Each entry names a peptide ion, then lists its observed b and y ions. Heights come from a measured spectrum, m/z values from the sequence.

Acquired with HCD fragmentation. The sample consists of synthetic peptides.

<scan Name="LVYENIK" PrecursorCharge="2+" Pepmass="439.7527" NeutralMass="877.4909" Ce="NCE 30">
<m_z>147.113 213.160 260.197 333.676 374.240 383.211 503.282 666.346 765.414</m_z>
<rel>0.101 0.235 0.038 0.023 0.070 0.021 0.084 1.000 0.192</rel>
<ion>"y1" "b2" "y2" "y5^2+" "y3" "y6^2+" "y4" "y5" "y6"</ion>
</scan>

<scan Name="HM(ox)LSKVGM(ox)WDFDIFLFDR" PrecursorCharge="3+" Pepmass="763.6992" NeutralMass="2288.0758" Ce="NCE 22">
<m_z>175.119 285.102 398.186 437.214 458.723 550.298 551.762 609.276 682.810 697.367 740.323 796.865 810.451 838.893 870.400 925.478 926.942 946.456 1002.998 1057.989 1072.546 1076.516 1187.573</m_z>
<rel>0.207 0.436 0.044 0.173 0.081 0.083 0.166 0.554 0.257 0.359 0.579 0.329 0.271 0.082 0.189 0.211 0.150 0.072 0.791 0.203 0.398 1.000 0.157</rel>
<ion>"y1" "b2" "b3" "y3" "b8^2+" "y4" "b9^2+" "b10^2+" "b11^2+" "y5" "b12^2+" "b13^2+" "y6" "y13^2+" "b14^2+" "y7" "b15^2+" "y15^2+" "y16^2+" "b17^2+" "y8" "y17^2+" "y9"</ion>
</scan>

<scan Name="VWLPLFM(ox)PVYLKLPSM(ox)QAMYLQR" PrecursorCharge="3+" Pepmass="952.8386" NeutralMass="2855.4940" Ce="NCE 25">
<m_z>175.119 286.155 399.239 496.292 579.325 609.376 620.794 677.336 741.384 756.444 797.926 808.967 879.458 903.480 977.518 1051.036 1124.570 1143.529 1181.112 1221.127 1229.638 1240.581 1286.180 1353.665</m_z>
<rel>0.019 0.895 0.253 0.023 0.015 0.015 0.114 0.021 0.036 0.023 0.019 0.016 0.027 0.031 0.294 0.099 0.085 0.016 0.040 0.029 1.000 0.190 0.204 0.022</rel>
<ion>"y1" "b2" "b3" "b4" "y4" "b5" "y10^2+" "y11^2+" "y12^2+" "b6" "y13^2+" "b13^2+" "y14^2+" "b7" "y16^2+" "y17^2+" "y18^2+" "y9" "y19^2+" "b20^2+" "y20^2+" "y10" "y21^2+" "y11"</ion>
</scan>

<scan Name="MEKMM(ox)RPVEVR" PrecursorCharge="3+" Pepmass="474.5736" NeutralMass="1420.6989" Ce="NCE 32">
<m_z>175.119 261.090 274.187 300.179 378.230 389.185 403.230 412.185 451.747 502.298 510.245 517.268 520.226 581.315 599.351 624.301 645.836</m_z>
<rel>0.303 0.250 1.000 0.035 0.103 0.059 0.046 0.048 0.156 0.016 0.020 0.530 0.035 0.901 0.329 0.014 0.713</rel>
<ion>"y1" "b2" "y2" "y5^2+" "y6^2+" "b3" "y3" "b6^2+" "y7^2+" "y4" "b8^2+" "y8^2+" "b4" "y9^2+" "y5" "b10^2+" "y10^2+"</ion>
</scan>

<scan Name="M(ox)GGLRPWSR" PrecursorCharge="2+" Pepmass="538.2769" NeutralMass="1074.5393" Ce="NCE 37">
<m_z>175.119 205.064 262.086 262.151 273.145 351.196 407.738 436.248 448.230 464.759 531.271 545.283 901.435</m_z>
<rel>0.763 0.098 0.060 0.088 0.040 0.020 0.028 0.073 0.046 0.352 0.127 1.000 0.039</rel>
<ion>"y1" "b2" "b3" "y2" "y4^2+" "y5^2+" "y6^2+" "y7^2+" "y3" "y8^2+" "b5" "y4" "b8"</ion>
</scan>

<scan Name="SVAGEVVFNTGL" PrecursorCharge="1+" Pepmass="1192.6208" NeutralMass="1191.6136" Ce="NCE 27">
<m_z>187.108 258.145 290.171 315.166 404.214 444.209 543.277 551.282 642.346 650.351 749.419 789.414 903.457 1004.505</m_z>
<rel>0.032 0.070 0.139 0.049 0.136 0.604 1.000 0.271 0.494 0.209 0.045 0.146 0.037 0.078</rel>
<ion>"b2" "b3" "y3" "b4" "y4" "b5" "b6" "y5" "b7" "y6" "y7" "b8" "b9" "b10"</ion>
</scan>

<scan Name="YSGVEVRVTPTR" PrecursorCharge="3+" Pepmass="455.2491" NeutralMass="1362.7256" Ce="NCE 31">
<m_z>175.119 187.113 251.103 308.124 365.222 373.219 414.756 474.267 479.277 528.812 557.322 573.336 600.838 957.548</m_z>
<rel>0.045 0.001 0.048 0.006 0.007 0.022 0.123 0.014 0.074 0.043 0.682 0.020 1.000 0.001</rel>
<ion>"y1" "y3^2+" "b2" "b3" "y6^2+" "y3" "y7^2+" "y4" "y8^2+" "y9^2+" "y10^2+" "y5" "y11^2+" "y8"</ion>
</scan>

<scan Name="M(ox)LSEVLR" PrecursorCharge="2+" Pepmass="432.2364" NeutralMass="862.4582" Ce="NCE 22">
<m_z>175.119 261.127 288.203 302.177 348.159 387.271 477.201 516.314 576.270 603.346 689.354 716.430</m_z>
<rel>0.078 0.286 0.128 0.013 0.043 0.090 0.013 0.150 0.016 1.000 0.005 0.115</rel>
<ion>"y1" "b2" "y2" "y5^2+" "b3" "y3" "b4" "y4" "b5" "y5" "b6" "y6"</ion>
</scan>